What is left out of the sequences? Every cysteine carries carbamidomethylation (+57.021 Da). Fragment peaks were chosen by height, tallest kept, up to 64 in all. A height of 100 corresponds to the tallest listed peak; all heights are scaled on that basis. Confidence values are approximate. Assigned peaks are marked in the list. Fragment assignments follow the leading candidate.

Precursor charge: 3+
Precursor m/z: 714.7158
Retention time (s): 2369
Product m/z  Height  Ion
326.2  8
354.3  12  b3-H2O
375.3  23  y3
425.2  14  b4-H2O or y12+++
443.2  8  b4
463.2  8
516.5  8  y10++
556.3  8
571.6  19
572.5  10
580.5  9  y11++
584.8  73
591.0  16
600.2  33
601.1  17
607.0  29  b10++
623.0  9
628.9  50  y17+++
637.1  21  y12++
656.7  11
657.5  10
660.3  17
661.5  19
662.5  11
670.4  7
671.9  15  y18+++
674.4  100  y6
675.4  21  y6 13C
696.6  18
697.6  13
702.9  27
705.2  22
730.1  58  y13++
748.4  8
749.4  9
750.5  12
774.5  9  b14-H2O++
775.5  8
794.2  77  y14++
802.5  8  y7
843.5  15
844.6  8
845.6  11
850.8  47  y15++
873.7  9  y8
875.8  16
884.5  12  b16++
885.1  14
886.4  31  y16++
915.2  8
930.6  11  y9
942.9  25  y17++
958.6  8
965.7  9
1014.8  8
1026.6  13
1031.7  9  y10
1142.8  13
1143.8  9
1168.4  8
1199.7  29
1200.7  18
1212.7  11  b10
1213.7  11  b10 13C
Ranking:
1. EELALKWLQTGAKPSDTVR: 0.99
Mods: none
Calculated mass: 2141.1481 Da
Error: -10.5 ppm
Cleavages seen: 14 of 18
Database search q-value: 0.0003
Protein: Small ribosomal subunit protein bS16 (rpsP, P21474)
Taxon: Bacillus subtilis
Termini: one end was not made by the enzyme
Order taken from the database: P14-D16, T17-R19

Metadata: Taxonomy: Bacillus subtilis subsp. subtilis str. 168. The sample: strain: 168 trp+; material: cells (intracellular proteins); extract: Arg-C digest; method: LTQ Orbitrap Elite, CID. The fragments were produced by CID. MS2 resolution: low (0.5 m/z tolerance).